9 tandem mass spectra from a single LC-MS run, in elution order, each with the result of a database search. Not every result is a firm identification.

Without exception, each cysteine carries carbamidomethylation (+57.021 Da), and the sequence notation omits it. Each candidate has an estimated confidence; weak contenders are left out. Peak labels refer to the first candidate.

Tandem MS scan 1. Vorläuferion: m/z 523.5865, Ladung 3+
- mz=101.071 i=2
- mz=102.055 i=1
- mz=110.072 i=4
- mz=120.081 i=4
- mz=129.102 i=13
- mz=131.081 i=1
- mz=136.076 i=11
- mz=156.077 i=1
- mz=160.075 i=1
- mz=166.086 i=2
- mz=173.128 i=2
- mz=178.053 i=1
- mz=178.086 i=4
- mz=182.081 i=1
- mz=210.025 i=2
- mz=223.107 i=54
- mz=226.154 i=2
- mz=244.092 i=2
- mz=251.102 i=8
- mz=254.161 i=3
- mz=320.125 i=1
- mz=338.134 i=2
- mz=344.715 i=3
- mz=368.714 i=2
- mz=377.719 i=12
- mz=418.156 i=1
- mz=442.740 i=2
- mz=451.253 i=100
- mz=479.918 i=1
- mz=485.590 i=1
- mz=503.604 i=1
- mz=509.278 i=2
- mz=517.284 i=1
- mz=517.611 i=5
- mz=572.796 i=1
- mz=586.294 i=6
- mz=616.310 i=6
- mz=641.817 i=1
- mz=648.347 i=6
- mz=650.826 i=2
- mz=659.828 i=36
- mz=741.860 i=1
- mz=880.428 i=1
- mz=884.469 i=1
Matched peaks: 101.071 imm(Q); 120.081 imm(F); 136.076 imm(Y); 166.086 y1; 223.107 a2; 244.092 QD internal; 251.102 b2; 254.161 PR internal; 320.125 b3-H2O; 338.134 b3; 418.156 SSQD internal; 442.740 y8-NH3^2; 451.253 y8^2; 572.796 y10^2; 616.310 y11^2; 648.347 y6; 650.826 y12-H2O^2; 659.828 y12^2; 884.469 y8-NH3
Potential peptides:
  SYSSQDPRPATGRF - probable
Modified residues: none
Chemical formula: C67H101N21O23
Calculated monoisotopic mass: 1567.7379 Da
Observed mass: 1567.738 Da

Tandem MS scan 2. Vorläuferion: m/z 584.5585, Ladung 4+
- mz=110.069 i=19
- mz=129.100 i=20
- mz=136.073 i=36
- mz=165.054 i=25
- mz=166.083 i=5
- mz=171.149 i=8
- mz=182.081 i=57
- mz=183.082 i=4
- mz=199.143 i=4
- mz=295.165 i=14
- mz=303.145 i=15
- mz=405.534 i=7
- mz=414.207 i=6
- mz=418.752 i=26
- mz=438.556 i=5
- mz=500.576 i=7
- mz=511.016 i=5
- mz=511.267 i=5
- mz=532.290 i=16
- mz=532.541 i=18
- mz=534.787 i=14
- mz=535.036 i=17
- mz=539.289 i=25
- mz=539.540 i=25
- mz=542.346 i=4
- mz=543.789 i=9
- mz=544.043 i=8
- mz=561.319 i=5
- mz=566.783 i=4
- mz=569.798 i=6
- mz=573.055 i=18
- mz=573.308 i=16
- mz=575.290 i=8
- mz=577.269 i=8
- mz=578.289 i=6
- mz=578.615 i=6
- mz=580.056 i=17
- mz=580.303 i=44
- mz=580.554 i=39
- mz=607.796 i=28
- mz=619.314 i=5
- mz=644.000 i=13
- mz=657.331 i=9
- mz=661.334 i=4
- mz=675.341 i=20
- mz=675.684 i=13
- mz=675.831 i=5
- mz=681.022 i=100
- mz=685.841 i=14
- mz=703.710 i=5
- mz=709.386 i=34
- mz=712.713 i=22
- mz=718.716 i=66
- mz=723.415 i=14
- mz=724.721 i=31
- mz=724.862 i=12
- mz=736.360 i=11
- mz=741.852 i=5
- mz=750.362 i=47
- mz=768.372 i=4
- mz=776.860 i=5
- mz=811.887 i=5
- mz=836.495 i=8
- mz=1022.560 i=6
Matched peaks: 136.073 imm(Y); 182.081 y1; 295.165 y2; 405.534 b11^3; 414.207 b3; 418.752 y7^2; 438.556 b12^3; 500.576 b14^3; 561.319 y10^2; 580.056 precursor-H2O^4; 580.303 precursor-NH3^4; 580.554 precursor-NH3^4 13C; 607.796 b11^2; 619.314 b17^3; 657.331 b12^2; 681.022 b19^3; 685.841 b13^2; 718.716 b20^3; 723.415 y6; 741.852 b14-NH3^2; 750.362 b14^2; 836.495 y7; 1022.560 y9
Potential peptides:
  RQEKGGSRGEEVGELSRGKLY - probable
Modified residues: none
Chemical formula: C97H163N33O34
Calculated monoisotopic mass: 2334.2040 Da
Observed mass: 2334.205 Da

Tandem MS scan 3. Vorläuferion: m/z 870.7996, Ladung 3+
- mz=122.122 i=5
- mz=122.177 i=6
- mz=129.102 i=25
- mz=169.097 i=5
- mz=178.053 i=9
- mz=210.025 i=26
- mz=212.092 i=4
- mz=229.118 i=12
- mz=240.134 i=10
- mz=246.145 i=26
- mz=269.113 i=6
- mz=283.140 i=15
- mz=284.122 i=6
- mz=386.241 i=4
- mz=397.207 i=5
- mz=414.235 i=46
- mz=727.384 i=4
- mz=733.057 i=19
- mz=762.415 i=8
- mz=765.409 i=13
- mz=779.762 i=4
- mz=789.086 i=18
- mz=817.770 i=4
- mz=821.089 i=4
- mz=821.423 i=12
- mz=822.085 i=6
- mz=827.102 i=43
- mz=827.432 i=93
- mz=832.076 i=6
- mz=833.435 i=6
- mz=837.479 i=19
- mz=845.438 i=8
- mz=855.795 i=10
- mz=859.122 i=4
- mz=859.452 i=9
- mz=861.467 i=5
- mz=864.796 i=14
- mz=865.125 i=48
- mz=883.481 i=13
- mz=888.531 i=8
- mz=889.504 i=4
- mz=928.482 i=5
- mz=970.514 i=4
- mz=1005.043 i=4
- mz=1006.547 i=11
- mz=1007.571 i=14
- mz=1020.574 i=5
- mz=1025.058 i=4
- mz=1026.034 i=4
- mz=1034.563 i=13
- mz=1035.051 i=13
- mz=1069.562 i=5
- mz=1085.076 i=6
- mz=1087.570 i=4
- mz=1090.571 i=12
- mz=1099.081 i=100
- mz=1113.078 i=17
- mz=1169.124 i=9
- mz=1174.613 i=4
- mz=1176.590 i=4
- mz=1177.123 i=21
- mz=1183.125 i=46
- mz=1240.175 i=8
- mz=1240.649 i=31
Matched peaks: 169.097 PA internal; 229.118 y2-NH3; 240.134 b2-H2O; 246.145 y2; 283.140 PAN internal; 386.241 b3; 397.207 y4-NH3; 414.235 y4; 762.415 y14^2; 827.432 b7-H2O; 845.438 b7; 864.796 precursor-H2O^3; 865.125 precursor-NH3^3; 883.481 y16^2; 928.482 b16^2; 1005.043 y18^2; 1034.563 b18^2; 1069.562 y19^2; 1087.570 b9; 1090.571 b19-NH3^2; 1099.081 b19^2; 1113.078 y20^2; 1174.613 b21-NH3^2; 1177.123 y21^2; 1183.125 b21^2
Potential peptides:
  KEKSEKDLEQRRAAGEVLEPANL - probable
Modified residues: none
Chemical formula: C110H188N34O39
Calculated monoisotopic mass: 2609.3773 Da
Observed mass: 2609.377 Da

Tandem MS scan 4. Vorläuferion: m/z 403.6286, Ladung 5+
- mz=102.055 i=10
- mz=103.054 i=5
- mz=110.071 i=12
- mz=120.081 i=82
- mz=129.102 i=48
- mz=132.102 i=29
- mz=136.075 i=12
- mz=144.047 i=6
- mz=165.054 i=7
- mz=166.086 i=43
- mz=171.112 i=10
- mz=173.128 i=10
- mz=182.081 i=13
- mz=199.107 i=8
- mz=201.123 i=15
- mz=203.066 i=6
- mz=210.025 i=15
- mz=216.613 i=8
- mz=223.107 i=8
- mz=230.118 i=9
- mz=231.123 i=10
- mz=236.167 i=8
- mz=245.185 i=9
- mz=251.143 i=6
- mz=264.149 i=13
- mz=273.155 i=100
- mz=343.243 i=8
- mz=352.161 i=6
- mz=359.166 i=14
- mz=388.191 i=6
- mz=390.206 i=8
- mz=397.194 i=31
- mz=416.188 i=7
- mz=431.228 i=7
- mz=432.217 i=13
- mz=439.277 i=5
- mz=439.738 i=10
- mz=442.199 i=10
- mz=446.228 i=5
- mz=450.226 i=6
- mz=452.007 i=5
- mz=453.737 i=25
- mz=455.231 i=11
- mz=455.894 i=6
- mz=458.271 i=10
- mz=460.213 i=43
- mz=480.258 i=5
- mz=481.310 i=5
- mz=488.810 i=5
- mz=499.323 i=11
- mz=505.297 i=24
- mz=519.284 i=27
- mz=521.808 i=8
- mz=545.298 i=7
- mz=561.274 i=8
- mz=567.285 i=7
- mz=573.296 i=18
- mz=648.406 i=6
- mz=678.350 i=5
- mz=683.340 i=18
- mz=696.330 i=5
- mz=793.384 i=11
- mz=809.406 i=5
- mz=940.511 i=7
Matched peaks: 102.055 imm(E); 110.071 imm(H); 120.081 imm(F); 166.086 y1; 223.107 y2; 439.277 y8^2; 446.228 b8-H2O^2; 455.231 b8^2; 488.810 y9^2; 648.406 y6
Potential peptides:
  KAKHPMDTEVTKAKIIGF - probable
Modified residues: none
Chemical formula: C91H152N24O25S
Calculated monoisotopic mass: 2013.1081 Da
Observed mass: 2013.107 Da
Probably co-isolated: SDRTIPTDKHVDLL, charge 4, m/z 403.22; its peaks: 132.102 y1; 203.066 b2; 245.185 y2; 359.166 b3; 460.213 b4; 573.296 b5; 940.511 y8

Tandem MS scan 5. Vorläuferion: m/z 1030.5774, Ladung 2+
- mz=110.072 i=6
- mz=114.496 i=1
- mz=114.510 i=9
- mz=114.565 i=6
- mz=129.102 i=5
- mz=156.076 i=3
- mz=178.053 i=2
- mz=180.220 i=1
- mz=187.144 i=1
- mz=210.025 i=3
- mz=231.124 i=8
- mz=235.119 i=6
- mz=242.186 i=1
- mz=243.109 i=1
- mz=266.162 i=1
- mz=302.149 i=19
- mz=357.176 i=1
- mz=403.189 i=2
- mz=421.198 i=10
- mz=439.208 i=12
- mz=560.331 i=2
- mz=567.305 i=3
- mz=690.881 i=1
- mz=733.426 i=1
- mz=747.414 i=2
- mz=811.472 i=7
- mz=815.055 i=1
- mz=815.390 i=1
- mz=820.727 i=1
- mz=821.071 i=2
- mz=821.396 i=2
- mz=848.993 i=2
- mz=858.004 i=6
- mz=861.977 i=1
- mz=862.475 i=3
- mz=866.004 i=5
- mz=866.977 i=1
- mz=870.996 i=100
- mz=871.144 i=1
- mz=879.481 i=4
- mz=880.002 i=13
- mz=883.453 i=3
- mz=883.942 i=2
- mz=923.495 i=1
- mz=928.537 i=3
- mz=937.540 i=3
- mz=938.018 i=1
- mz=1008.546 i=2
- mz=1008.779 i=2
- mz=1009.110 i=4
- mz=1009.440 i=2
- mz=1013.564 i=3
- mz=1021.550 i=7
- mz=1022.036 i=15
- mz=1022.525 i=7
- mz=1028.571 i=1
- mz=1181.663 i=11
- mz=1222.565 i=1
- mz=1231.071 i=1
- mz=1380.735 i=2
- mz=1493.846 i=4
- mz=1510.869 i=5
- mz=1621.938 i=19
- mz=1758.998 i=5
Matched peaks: 110.072 imm(H); 187.144 a2; 235.119 HP internal; 242.186 LK internal; 266.162 KH internal; 302.149 y2; 421.198 y3-H2O; 439.208 y3; 567.305 y4; 690.881 b13^2; 747.414 b14^2; 811.472 b15^2; 870.996 b16-H2O^2; 879.481 y7; 880.002 b16^2; 923.495 y16^2; 928.537 b17^2; 1181.663 b11; 1493.846 b14; 1621.938 b15; 1758.998 b16
Potential peptides:
  TINPAKRITADQALKHPW - probable
Modified residues: none
Chemical formula: C93H150N28O25
Calculated monoisotopic mass: 2059.1327 Da
Observed mass: 2059.140 Da

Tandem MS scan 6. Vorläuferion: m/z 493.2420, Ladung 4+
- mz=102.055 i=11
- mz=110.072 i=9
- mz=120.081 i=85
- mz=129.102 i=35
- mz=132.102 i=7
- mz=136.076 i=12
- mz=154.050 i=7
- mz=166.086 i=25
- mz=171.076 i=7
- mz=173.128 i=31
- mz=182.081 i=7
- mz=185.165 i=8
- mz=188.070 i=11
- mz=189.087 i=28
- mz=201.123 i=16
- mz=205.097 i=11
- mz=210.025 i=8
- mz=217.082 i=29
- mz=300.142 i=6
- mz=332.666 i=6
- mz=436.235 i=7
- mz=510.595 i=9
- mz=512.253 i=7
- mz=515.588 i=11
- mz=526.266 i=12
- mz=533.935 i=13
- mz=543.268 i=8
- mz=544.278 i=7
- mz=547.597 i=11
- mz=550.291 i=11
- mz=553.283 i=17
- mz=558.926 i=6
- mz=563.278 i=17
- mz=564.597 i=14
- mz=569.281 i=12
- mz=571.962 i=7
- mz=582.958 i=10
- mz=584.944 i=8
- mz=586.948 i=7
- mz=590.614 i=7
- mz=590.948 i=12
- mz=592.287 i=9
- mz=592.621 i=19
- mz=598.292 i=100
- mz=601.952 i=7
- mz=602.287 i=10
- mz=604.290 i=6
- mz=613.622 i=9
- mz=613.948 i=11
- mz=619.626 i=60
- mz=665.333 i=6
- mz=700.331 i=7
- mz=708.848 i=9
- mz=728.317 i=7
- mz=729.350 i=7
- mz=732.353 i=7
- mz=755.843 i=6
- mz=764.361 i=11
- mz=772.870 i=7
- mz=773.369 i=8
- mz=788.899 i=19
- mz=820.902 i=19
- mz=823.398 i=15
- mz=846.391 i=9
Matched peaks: 102.055 imm(E); 120.081 imm(F); 166.086 y1; 173.128 a2; 201.123 b2; 547.597 y12^3; 563.278 y4-H2O; 590.614 y13^3; 590.948 y13^3 13C; 602.287 b14^3; 619.626 y14^3; 700.331 y10^2; 728.317 y5; 732.353 y11-CH4SO^2; 755.843 y11-NH3^2; 764.361 y11^2; 788.899 y12-CH4SO^2; 820.902 y12^2
Potential peptides:
  LSELQRKEEEM[Oxidation]RQMF - uncertain
  LSELQRKEEEMRQM[Oxidation]F - uncertain
The peaks do not settle the modification site.
Observed mass: 1968.939 Da

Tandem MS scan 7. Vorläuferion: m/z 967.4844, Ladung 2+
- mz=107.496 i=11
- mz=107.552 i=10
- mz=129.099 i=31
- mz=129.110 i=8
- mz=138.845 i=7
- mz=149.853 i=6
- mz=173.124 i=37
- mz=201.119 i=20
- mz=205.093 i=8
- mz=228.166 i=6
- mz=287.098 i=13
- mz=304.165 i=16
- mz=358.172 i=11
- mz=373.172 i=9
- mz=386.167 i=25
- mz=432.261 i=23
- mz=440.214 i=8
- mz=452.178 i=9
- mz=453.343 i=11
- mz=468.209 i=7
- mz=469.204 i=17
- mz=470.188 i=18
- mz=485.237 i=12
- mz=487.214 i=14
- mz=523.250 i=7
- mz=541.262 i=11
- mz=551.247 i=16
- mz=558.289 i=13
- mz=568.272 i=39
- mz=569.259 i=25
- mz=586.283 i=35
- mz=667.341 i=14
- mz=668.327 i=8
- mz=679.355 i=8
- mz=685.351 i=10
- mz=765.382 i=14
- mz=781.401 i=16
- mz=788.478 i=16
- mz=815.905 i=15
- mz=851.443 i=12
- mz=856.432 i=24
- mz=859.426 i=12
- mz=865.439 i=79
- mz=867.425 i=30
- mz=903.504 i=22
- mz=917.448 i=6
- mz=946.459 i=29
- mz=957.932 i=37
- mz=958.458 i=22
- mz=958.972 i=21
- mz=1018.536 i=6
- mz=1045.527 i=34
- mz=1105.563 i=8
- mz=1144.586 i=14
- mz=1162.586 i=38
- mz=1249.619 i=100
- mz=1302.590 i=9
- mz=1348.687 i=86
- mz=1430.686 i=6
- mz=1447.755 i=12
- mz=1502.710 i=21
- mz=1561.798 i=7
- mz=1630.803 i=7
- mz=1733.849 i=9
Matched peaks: 287.098 GDN internal; 304.165 y2; 373.172 b4; 386.167 VGDN internal; 432.261 y3; 469.204 b5-H2O; 470.188 b5-NH3; 487.214 b5; 558.289 a6; 568.272 b6-H2O; 569.259 b6-NH3; 586.283 b6; 667.341 b7-H2O; 668.327 b7-NH3; 685.351 b7; 781.401 y14^2; 788.478 y6; 815.905 b16^2; 856.432 b17-H2O^2; 865.439 b17^2; 867.425 y16^2; 903.504 y7; 958.972 precursor-NH3^2; 1018.536 y8; 1105.563 y9; 1162.586 y10; 1249.619 y11; 1302.590 b13; 1348.687 y12; 1447.755 y13; 1502.710 b15; 1561.798 y14; 1630.803 b16; 1733.849 y16
Potential peptides:
  TVGDNVVSGSDDRTVKVW - secure
Modified residues: none
Chemical formula: C82H132N24O30
Calculated monoisotopic mass: 1932.9541 Da
Observed mass: 1932.954 Da

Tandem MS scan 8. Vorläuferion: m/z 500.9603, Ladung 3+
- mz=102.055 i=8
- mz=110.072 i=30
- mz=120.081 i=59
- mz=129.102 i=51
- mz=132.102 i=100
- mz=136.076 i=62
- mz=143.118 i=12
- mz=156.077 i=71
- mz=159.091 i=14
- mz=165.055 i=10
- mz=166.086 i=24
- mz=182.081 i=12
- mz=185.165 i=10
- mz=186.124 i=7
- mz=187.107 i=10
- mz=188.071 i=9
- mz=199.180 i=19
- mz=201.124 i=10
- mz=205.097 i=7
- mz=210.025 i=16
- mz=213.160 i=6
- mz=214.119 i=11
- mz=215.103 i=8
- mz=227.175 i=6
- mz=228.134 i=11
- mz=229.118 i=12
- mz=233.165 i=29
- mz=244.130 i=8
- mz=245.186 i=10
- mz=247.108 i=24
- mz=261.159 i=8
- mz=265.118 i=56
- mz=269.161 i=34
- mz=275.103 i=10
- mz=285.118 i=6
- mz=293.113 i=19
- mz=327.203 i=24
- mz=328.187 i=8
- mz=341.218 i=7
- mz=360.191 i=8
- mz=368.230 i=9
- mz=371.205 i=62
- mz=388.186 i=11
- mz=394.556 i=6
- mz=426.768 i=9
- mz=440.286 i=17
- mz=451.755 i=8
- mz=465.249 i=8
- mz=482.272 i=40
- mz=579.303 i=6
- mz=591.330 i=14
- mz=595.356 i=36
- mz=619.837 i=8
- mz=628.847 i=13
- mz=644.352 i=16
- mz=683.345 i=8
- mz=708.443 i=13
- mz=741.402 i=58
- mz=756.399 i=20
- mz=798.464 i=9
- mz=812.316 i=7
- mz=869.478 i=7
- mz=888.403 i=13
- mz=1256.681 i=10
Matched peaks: 132.102 y1; 227.175 y2-H2O; 244.130 b2; 245.186 y2; 591.330 b12-H2O^2; 619.837 b13-H2O^2; 628.847 b13^2; 1256.681 b13
Potential peptides:
  KDKVVLDVGSGTGIL - probable
Modified residues: none
Chemical formula: C66H117N17O22
Calculated monoisotopic mass: 1499.8559 Da
Observed mass: 1499.859 Da

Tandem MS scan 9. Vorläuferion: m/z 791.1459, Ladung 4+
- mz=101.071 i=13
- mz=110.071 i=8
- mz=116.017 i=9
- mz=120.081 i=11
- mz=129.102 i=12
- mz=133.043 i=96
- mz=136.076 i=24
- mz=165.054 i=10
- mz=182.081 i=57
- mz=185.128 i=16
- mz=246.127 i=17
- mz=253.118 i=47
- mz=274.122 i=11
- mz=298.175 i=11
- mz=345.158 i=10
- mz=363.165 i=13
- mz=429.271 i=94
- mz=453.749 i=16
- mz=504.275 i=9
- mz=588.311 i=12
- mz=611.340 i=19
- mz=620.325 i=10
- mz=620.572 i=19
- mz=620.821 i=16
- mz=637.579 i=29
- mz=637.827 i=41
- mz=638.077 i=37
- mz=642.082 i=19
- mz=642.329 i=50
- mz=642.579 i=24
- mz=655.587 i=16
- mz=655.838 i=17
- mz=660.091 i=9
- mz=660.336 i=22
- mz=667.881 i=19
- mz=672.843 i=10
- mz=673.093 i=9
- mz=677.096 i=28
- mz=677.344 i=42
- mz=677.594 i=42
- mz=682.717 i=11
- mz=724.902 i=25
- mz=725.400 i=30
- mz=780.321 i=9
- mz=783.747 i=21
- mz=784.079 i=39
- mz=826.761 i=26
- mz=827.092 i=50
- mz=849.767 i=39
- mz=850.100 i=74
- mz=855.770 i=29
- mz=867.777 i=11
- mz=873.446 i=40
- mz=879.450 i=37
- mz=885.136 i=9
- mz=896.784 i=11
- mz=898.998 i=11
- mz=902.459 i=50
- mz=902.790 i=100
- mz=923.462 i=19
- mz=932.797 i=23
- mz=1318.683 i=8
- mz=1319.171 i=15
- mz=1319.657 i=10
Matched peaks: 110.071 imm(H); 133.043 imm(C(cam)); 136.076 imm(Y); 182.081 y1; 253.118 y2; 345.158 ACI internal; 429.271 TTIL internal; 453.749 b8^2; 504.275 b9^2; 611.340 b11^2; 667.881 b12^2; 682.717 b18^3; 724.902 b13^2; 725.400 b13^2 13C; 783.747 b21^3; 784.079 b21^3 13C; 826.761 b22^3; 827.092 b22^3 13C; 855.770 b23^3; 879.450 b24^3; 932.797 b25^3; 1318.683 b24^2
Potential peptides:
  SRNSKPVHTTILNPHIHLMGDESACIAY - probable
Modified residues: only the fixed ones
Chemical formula: C136H217N41O42S2
Calculated monoisotopic mass: 3160.5546 Da
Observed mass: 3160.554 Da

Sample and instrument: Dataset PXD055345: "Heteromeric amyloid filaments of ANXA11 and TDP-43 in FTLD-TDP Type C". Species of origin: Homo sapiens. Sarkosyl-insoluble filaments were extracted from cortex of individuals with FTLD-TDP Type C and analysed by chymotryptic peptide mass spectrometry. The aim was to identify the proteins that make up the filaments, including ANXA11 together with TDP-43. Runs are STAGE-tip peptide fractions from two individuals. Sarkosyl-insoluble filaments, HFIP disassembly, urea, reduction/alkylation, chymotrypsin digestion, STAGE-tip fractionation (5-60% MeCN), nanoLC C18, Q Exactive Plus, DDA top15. Conditions of this sample: material: prefrontal cortex, sarkosyl-insoluble filament extract; clinical group: FTLD-TDP type C; extract: sarkosyl-insoluble, chymotrypsin digest; fraction: 3. Protease used: chymotrypsin. The mass spectrometer used was Q Exactive Plus, with HCD as the fragmentation method.